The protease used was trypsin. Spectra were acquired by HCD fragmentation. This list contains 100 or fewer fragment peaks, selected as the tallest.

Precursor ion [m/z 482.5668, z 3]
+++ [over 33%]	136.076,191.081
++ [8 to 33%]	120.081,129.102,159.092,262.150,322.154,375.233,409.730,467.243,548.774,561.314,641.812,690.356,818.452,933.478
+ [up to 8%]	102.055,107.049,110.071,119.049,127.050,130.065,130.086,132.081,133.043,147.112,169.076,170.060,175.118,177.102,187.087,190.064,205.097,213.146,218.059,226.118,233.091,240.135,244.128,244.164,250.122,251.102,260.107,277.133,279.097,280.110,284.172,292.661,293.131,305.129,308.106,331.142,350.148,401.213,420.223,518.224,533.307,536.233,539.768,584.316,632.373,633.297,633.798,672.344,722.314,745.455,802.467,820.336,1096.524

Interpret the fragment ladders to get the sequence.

With m/z 482.5668 and charge 3+, the precursor has a neutral mass of 1444.679 Da.

y ions in order from the C-terminus, measured from water plus a proton (19.018):
y1 175.118: +156.100 = R
y2 262.150: +87.032 = S
y3 375.233: +113.083 = L/I
y4 561.314: +186.081 = W
y5 690.356: +129.042 = E
y6 818.452: +128.096 = K
y7 933.478: +115.026 = D
Going from the last y ion to the whole peptide (MH+): 512.21 = a gap of unknown composition

What the steps support is {512.21}DKEWLSR; they leave the rest open. Any L could be I.

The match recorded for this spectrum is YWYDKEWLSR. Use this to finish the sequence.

The gap of 512.21 is YWY, calculated 512.206.
The whole peptide comes to 1444.678 Da, against 1444.679 measured.

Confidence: 0.99
Fragment ions: y1 175.118; y2 262.150; y3 375.233; y4 561.314; y5 690.356; y6 818.452; y6^2+ 409.730; y7 933.478; y7^2+ 467.243; y8^2+ 548.774; y9^2+ 641.812; b2 350.148; b7^2+ 536.233; y5-H2O 672.344; y6-NH3^2+ 401.213; y8-H2O^2+ 539.768; y9-NH3^2+ 633.297; a2 322.154; int DK 244.128; int YD-CO 251.102; int YD 279.097; Imm-E 102.055; Imm-Y 136.076; Imm-W 159.092; y9-NH3^2+ M+1 633.798